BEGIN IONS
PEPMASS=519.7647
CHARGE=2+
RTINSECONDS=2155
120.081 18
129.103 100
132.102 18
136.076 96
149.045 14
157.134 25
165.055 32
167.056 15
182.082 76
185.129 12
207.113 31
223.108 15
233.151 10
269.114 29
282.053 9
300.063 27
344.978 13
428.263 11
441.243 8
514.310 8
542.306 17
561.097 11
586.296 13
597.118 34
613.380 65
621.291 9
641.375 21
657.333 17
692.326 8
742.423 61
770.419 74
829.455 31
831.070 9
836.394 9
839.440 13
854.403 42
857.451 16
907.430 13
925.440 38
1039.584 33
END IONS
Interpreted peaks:
m/z 182.082: y1 +Y
m/z 269.114: y2 +S
m/z 854.403: y7
m/z 925.440: y8 +A
m/z 185.129: b2 +LA
m/z 428.263: b4 +SR
m/z 542.306: b5 +N
m/z 641.375: b6 +V
m/z 770.419: b7 +E
m/z 857.451: b8 +S
m/z 836.394: y7-H2O
m/z 907.430: y8-H2O
m/z 839.440: b8-H2O
m/z 157.134: a2
m/z 514.310: a5
m/z 613.380: a6
m/z 742.423: a7
m/z 829.455: a8
m/z 136.076: Y immonium
Proposed peptide: LASRNVESY 0.99
PTMs: none
Molecular formula: C44H71N13O16
Theoretical neutral mass: 1037.5142 Da
Bond coverage: 7 of 8
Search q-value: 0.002
Taxon: Homo sapiens
Neutral mass: 1037.515 Da

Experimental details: The sample under study is from Homo sapiens. The sample: material: lung tumor tissue; clinical group: non-small cell lung carcinoma; extract: MHC class I immunoprecipitation (W6/32), eluted peptides. The analysis was done without digesting the sample with a protease. Spectra were acquired on orbitrap.